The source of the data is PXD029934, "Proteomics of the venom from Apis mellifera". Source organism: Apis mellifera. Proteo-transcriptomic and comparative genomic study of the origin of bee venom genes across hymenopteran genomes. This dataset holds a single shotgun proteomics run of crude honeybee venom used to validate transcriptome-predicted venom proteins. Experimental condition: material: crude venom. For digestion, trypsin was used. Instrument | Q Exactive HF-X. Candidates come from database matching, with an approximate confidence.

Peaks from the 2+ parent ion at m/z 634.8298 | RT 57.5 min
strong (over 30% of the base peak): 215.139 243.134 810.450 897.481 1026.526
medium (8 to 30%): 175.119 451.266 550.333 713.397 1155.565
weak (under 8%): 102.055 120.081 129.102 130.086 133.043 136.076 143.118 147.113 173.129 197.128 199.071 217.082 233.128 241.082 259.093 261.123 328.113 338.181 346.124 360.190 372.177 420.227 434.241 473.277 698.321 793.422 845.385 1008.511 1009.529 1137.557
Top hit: LEESPYVIYR
Probability: 0.99
Modifications: none | Theoretical neutral mass: 1267.6449 Da | Explained intensity: 94% | Source protein: Cysteine proteinase CG12163 isoform X2 (408851, A0A7M7R6H0) | Location: 67-76 | Species: Apis mellifera | Neutral mass: 1267.645 Da
Interpreted peaks: 102.055 [E immonium], 136.076 [Y immonium], 175.119 [y1], 199.071 [ES-H2O internal], 215.139 [a2], 217.082 [ES internal], 233.128 [PY-CO internal], 241.082 [EE-H2O internal], 243.134 [b2], 259.093 [EE internal], 261.123 [PY internal], 328.113 [EES-H2O internal], 338.181 [y2], 346.124 [EES internal], 360.190 [PYV internal], 372.177 [b3], 434.241 [y3-NH3], 451.266 [y3], 473.277 [PYVI internal], 550.333 [y4], 713.397 [y5], 793.422 [y6-NH3], 810.450 [y6], 897.481 [y7], 1008.511 [y8-H2O], 1026.526 [y8], 1137.557 [y9-H2O], 1155.565 [y9]